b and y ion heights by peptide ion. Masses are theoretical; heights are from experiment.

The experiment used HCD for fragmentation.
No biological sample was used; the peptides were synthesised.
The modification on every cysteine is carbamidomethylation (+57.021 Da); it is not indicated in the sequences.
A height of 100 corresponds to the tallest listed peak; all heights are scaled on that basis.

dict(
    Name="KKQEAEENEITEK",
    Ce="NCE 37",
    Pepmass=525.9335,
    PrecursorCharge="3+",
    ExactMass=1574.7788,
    ions=[
    (129.102, 99.0, "b2²⁺"),
    (147.113, 54.0, "y1"),
    (257.197, 10.0, "b2"),
    (276.155, 35.0, "y2"),
    (293.171, 7.0, "b5²⁺"),
    (377.203, 100.0, "y3"),
    (385.256, 9.0, "b3"),
    (422.214, 10.0, "b7²⁺"),
    (490.287, 46.0, "y4"),
    (514.298, 11.0, "b4"),
    (543.757, 14.0, "b9²⁺"),
    (585.336, 10.0, "b5"),
    (619.330, 28.0, "y5"),
    (714.378, 9.0, "b6"),
    (715.344, 9.0, "b12²⁺"),
    (733.373, 40.0, "y6"),
    (843.421, 12.0, "b7"),
    (862.415, 23.0, "y7"),
    (957.464, 7.0, "b8")
]
)

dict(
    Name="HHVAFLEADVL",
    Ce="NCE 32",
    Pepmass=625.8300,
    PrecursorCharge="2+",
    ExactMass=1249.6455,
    ions=[
    (132.102, 9.0, "y1"),
    (231.170, 14.0, "y2"),
    (275.125, 18.0, "b2"),
    (296.653, 6.0, "b5²⁺"),
    (353.195, 14.0, "b6²⁺"),
    (374.194, 13.0, "b3"),
    (417.716, 51.0, "b7²⁺"),
    (445.231, 14.0, "b4"),
    (453.235, 12.0, "b8²⁺"),
    (510.749, 32.0, "b9²⁺"),
    (592.299, 42.0, "b5"),
    (705.383, 43.0, "b6"),
    (806.429, 3.0, "y7"),
    (834.426, 26.0, "b7"),
    (905.463, 11.0, "b8"),
    (1020.490, 100.0, "b9"),
    (1119.558, 6.0, "b10")
]
)

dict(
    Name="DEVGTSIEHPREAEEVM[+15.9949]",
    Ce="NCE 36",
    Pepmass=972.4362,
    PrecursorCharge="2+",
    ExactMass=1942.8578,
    ions=[
    (166.053, 40.0, "y1"),
    (245.077, 100.0, "b2"),
    (265.122, 19.0, "y2"),
    (344.145, 19.0, "b3"),
    (401.167, 13.0, "b4"),
    (502.214, 7.0, "b5"),
    (557.253, 3.0, "y9²⁺"),
    (589.246, 4.0, "b6"),
    (675.818, 2.0, "b12²⁺"),
    (702.330, 2.0, "b7"),
    (711.336, 2.0, "b13²⁺"),
    (721.833, 3.0, "y12²⁺"),
    (772.357, 2.0, "y13²⁺"),
    (775.858, 5.0, "b14²⁺"),
    (800.867, 6.0, "y14²⁺"),
    (831.373, 7.0, "b8"),
    (840.379, 17.0, "b15²⁺"),
    (850.401, 7.0, "y15²⁺"),
    (879.388, 2.0, "y7"),
    (889.913, 6.0, "b16²⁺"),
    (968.432, 9.0, "b9"),
    (976.440, 32.0, "y8"),
    (1113.499, 12.0, "y9"),
    (1242.542, 8.0, "y10"),
    (1355.626, 2.0, "y11"),
    (1442.658, 2.0, "y12")
]
)

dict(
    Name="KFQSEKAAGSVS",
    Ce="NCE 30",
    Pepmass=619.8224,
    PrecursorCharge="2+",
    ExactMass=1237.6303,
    ions=[
    (106.050, 18.6, "y1"),
    (205.118, 25.4, "y2"),
    (276.171, 30.5, "b2"),
    (349.172, 8.5, "y4"),
    (404.229, 42.4, "b3"),
    (410.222, 6.8, "b7²⁺"),
    (420.209, 6.8, "y5"),
    (445.740, 10.2, "b8²⁺"),
    (474.251, 10.2, "b9²⁺"),
    (491.261, 13.6, "b4"),
    (517.767, 44.1, "b10²⁺"),
    (555.775, 5.1, "y11²⁺"),
    (567.301, 100.0, "b11²⁺"),
    (748.399, 30.5, "b6"),
    (819.436, 23.7, "b7"),
    (835.416, 42.4, "y9"),
    (890.473, 27.1, "b8"),
    (947.495, 20.3, "b9"),
    (963.474, 33.9, "y10"),
    (1034.526, 30.5, "b10"),
    (1110.543, 47.5, "y11")
]
)

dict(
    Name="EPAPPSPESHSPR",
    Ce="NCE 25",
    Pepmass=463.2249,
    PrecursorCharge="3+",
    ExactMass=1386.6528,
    ions=[
    (292.151, 5.5, "y5²⁺"),
    (359.204, 3.6, "y3"),
    (405.199, 34.5, "y7²⁺"),
    (448.715, 18.2, "y8²⁺"),
    (497.241, 100.0, "y9²⁺"),
    (545.767, 96.4, "y10²⁺"),
    (581.286, 27.3, "y11²⁺"),
    (583.295, 3.6, "y5"),
    (809.390, 9.1, "y7"),
    (896.422, 1.8, "y8"),
    (993.475, 7.3, "y9")
]
)

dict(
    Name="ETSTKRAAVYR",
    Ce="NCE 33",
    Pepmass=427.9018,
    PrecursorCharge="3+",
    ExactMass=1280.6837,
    ions=[
    (175.119, 43.0, "y1"),
    (231.098, 42.0, "b2"),
    (338.182, 8.0, "y2"),
    (368.217, 16.0, "y6²⁺"),
    (432.264, 31.0, "y7²⁺"),
    (437.251, 13.0, "y3"),
    (482.788, 32.0, "y8²⁺"),
    (508.288, 15.0, "y4"),
    (526.304, 100.0, "y9²⁺"),
    (576.828, 25.0, "y10²⁺"),
    (579.325, 12.0, "y5")
]
)

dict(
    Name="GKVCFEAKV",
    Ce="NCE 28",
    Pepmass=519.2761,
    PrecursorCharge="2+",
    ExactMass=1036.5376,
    ions=[
    (118.086, 12.0, "y1"),
    (186.124, 100.0, "b2"),
    (246.181, 34.0, "y2"),
    (285.192, 38.0, "b3"),
    (317.218, 39.0, "y3"),
    (377.184, 1.0, "y6²⁺"),
    (426.718, 4.0, "y7²⁺"),
    (445.223, 16.0, "b4"),
    (446.261, 10.0, "y4"),
    (460.737, 11.0, "b8²⁺"),
    (490.765, 11.0, "y8²⁺"),
    (592.291, 11.0, "b5"),
    (593.329, 24.0, "y5"),
    (721.334, 30.0, "b6"),
    (753.360, 76.0, "y6"),
    (792.371, 72.0, "b7"),
    (852.428, 88.0, "y7"),
    (920.466, 14.0, "b8")
]
)

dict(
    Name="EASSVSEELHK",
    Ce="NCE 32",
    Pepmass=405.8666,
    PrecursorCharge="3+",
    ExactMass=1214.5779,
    ions=[
    (147.113, 18.0, "y1"),
    (199.132, 2.0, "y3²⁺"),
    (201.087, 5.0, "b2"),
    (284.172, 49.0, "y2"),
    (328.174, 2.0, "y5²⁺"),
    (371.690, 29.0, "y6²⁺"),
    (397.256, 19.0, "y3"),
    (421.224, 15.0, "y7²⁺"),
    (464.740, 8.0, "y8²⁺"),
    (526.298, 26.0, "y4"),
    (655.341, 23.0, "y5"),
    (742.373, 100.0, "y6"),
    (841.441, 13.0, "y7"),
    (928.473, 3.0, "y8")
]
)

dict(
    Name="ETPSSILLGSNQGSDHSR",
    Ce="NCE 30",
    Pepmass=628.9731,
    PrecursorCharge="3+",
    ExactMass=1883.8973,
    ions=[
    (175.119, 9.9, "y1"),
    (200.109, 3.3, "y3²⁺"),
    (231.098, 24.2, "b2"),
    (262.151, 14.3, "y2"),
    (329.649, 3.3, "y6²⁺"),
    (393.678, 2.2, "y7²⁺"),
    (399.210, 24.2, "y3"),
    (450.700, 12.1, "y8²⁺"),
    (494.216, 16.5, "y9²⁺"),
    (522.726, 90.1, "y10²⁺"),
    (579.268, 100.0, "y11²⁺"),
    (601.269, 14.3, "y5"),
    (635.810, 82.4, "y12²⁺"),
    (658.290, 57.1, "y6"),
    (735.868, 35.2, "y14²⁺"),
    (779.384, 38.5, "y15²⁺"),
    (786.349, 15.4, "y7"),
    (827.911, 69.2, "y16²⁺"),
    (900.392, 16.5, "y8"),
    (987.424, 13.2, "y9"),
    (1044.445, 64.8, "y10"),
    (1157.529, 24.2, "y11"),
    (1270.613, 12.1, "y12")
]
)